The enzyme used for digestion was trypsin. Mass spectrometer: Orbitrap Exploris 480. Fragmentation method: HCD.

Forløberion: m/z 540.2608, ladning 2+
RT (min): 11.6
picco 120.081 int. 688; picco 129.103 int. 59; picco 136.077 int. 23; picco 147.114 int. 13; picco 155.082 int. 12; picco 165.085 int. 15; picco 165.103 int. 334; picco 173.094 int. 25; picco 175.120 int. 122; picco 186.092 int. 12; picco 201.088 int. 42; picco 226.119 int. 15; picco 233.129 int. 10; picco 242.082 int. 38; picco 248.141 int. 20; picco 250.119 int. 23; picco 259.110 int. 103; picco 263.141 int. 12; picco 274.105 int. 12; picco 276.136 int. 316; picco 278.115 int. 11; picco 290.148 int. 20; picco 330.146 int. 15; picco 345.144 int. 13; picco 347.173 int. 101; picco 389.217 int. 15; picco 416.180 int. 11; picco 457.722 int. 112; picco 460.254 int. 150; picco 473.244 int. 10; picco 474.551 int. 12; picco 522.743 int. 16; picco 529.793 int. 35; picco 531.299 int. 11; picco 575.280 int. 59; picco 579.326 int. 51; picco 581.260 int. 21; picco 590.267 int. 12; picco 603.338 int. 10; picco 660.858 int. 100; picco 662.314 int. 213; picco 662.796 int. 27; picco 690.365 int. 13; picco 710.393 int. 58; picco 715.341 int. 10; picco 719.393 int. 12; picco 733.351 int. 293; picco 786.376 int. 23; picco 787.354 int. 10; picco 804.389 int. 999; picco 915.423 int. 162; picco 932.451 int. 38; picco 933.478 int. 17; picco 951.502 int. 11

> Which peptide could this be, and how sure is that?
1) FQAASDAVDR | 99%

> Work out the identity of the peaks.
y8 at 804.389; imm(F) at 120.081; b2 at 276.136; y7 at 733.351; y6 at 662.314; y9-NH3 at 915.423; y4 at 460.254; y1 at 175.120; y9-H2O++ at 457.722; b2-NH3 at 259.110; b3 at 347.173; y5 at 575.280; y9 at 932.451; y8-H2O at 786.376; y2 at 290.148; a2 at 248.141; y3 at 389.217; b3-NH3 at 330.146; internal AASD at 345.144; internal ASD at 274.105; y7-H2O at 715.341

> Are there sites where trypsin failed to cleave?
It has none.

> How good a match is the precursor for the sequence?
Calculated m/z: 540.2594; error: +2.5 ppm.

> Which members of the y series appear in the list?
y1, y2, y3, y4, y5, y6, y7, y8 and y9.